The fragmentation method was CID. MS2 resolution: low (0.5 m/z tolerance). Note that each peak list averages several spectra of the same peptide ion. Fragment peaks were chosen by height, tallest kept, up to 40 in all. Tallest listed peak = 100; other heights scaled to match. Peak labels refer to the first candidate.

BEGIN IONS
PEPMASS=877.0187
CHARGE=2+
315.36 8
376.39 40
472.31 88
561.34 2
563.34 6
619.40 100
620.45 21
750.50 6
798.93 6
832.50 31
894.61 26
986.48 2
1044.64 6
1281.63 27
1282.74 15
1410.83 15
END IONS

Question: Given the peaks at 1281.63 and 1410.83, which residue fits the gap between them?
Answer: A difference of 129.20 is observed; it matches glutamate (E), residue mass 129.04.

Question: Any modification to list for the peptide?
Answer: Yes. Present: a TMT 6/10/11-plex tag on the N-terminus and a TMT 6/10/11-plex tag on K11.

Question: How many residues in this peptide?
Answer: The peptide has 11 residues.

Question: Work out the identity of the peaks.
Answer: 315.36 = a1+, 376.39 = y1+, 472.31 = b2+, 619.40 = b3+, 620.45 = b3+ 13C, 832.50 = a5+, 1044.64 = b7+, 1281.63 = y9+, 1282.74 = y9+ 13C, 1410.83 = y10+

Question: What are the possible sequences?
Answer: (+229.16)-LEFLQPSFSVK(+229.16) (near certain)

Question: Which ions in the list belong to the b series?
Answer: b2, b3 and b7.

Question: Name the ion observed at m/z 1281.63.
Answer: You are looking at y9+ at m/z 1281.63, which corresponds to the last 9 residues (FLQPSFSVK), charge 1+.